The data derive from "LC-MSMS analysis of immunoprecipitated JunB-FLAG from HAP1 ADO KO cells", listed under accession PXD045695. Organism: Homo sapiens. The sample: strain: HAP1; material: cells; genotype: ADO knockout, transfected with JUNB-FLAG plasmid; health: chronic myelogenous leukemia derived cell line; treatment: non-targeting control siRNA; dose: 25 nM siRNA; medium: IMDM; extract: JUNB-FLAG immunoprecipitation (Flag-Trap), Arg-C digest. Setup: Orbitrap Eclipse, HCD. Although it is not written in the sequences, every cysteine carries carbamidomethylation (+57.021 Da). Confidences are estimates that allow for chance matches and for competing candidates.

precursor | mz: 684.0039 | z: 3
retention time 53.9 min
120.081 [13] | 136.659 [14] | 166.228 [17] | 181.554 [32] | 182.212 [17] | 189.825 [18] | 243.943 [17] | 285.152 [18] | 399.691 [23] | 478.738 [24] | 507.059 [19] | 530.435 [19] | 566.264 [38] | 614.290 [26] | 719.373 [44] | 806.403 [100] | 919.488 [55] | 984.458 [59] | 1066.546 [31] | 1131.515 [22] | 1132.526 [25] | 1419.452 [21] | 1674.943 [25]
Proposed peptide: PGRTSDSPWFLSGSETLGR
Estimated confidence: 90%
Molecular formula: C89H136N26O30
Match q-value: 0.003
Species: Homo sapiens
Stretches of unproven order: P1-D6, S7-P8, G13-R19
Fragment matches: 719.373 is y7, 806.403 is y8, 919.488 is y9, 1066.546 is y10, 614.290 is b6, 399.691 is b8^2, 984.458 is b9, 1131.515 is b10, 566.264 is b10^2, 120.081 is Imm-F, 1132.526 is b10+i